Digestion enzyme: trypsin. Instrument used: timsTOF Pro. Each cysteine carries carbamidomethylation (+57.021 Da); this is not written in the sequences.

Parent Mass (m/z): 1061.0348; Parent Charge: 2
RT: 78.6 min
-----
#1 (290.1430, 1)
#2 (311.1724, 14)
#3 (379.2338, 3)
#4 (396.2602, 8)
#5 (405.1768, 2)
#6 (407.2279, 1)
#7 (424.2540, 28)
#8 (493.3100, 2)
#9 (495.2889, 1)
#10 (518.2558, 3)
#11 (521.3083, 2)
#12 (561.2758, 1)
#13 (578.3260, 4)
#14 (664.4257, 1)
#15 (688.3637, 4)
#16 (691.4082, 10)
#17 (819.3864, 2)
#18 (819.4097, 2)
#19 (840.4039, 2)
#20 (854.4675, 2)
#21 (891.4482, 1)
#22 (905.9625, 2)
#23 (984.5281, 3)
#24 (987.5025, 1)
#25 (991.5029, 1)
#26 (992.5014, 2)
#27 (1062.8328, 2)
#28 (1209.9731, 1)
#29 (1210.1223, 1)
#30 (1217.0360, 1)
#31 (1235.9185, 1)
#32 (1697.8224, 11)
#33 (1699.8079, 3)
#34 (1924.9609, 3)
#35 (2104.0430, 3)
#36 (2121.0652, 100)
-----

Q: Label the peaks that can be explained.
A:
- 2121.0652: precursor+
- 424.2540: b4+
- 311.1724: b3+
- 1697.8224: y15+
- 691.4082: b7+
- 396.2602: a4+
- 578.3260: b6+
- 688.3637: y6+
- 1924.9609: y17+
- 518.2558: y4+
- 840.4039: y15-H2O++
- 905.9625: y16++
- 405.1768: y3+
- 854.4675: b8+
- 521.3083: b5+
- 819.4097: y7+
- 493.3100: a5+
- 561.2758: y10-NH3++
- 290.1430: y2+
- 991.5029: y9+
- 407.2279: b4-NH3+

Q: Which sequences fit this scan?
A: PVNLPGIYEFTAMGLLDDR
Posterior probability: 99%